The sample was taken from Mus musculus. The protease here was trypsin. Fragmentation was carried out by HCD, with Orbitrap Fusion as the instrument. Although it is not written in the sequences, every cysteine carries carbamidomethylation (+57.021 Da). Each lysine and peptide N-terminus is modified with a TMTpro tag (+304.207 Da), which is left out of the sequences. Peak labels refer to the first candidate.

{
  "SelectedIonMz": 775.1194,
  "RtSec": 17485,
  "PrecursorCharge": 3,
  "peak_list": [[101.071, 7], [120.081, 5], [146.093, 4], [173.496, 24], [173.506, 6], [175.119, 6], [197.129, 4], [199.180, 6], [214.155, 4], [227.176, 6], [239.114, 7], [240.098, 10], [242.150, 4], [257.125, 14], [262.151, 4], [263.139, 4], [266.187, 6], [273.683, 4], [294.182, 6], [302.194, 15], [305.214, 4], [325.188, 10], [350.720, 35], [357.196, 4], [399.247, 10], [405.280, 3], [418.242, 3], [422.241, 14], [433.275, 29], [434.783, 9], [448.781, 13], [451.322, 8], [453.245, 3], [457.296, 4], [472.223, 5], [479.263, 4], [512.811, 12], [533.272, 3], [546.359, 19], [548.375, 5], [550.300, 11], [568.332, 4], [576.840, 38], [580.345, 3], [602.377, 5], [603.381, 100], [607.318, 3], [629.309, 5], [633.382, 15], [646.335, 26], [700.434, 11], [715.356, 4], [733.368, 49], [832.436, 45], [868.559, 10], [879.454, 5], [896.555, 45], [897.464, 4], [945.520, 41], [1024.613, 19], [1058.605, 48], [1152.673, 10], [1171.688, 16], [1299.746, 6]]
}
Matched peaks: [(175.12, "y1+ +R"), (262.15, "y2+ +S"), (418.24, "y4+ +GV"), (646.34, "y6+ +PM"), (733.37, "y7+ +S"), (832.44, "y8+ +V"), (945.52, "y9+ +L"), (1058.61, "y10+ +I"), (1171.69, "y11+ +I"), (1299.75, "y12+ +Q"), (433.28, "b1+ +Q"), (546.36, "b2+ +L"), (603.38, "b3+ +G"), (700.43, "b4+ +P"), (896.56, "b6+ +PV"), (1024.61, "b7+ +Q"), (1152.67, "b8+ +Q"), (629.31, "y6-NH3+"), (715.36, "y7-H2O+"), (405.28, "a1+"), (868.56, "a6+"), (197.13, "int. PV"), (199.18, "int. II-CO"), (214.16, "int. QI-CO"), (227.18, "int. II"), (242.15, "int. QI"), (257.13, "int. QQ"), (294.18, "int. PPV"), (325.19, "int. PVQ"), (422.24, "int. PPVQ"), (453.25, "int. PVQQ"), (472.22, "int. PMGVS"), (550.30, "int. PPVQQ"), (101.07, "immonium Q"), (305.21, "intact tag")]
Suggested sequence: QLGPPVQQIILVSPMGVSR (prob. 99%)
Molecular formula: C98[13C]7H180N26[15N]2O28S
Calculated mass: 2322.3418 Da
Error: -2.3 ppm
Matched intensity: 69%
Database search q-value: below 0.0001
From protein: General vesicular transport factor p115 (Uso1, Q9Z1Z0)
Taxon: Mus musculus
Observed mass: 2322.336 Da
Order not fixed by the main ion series: P5-V6, P14-M15, G16-V17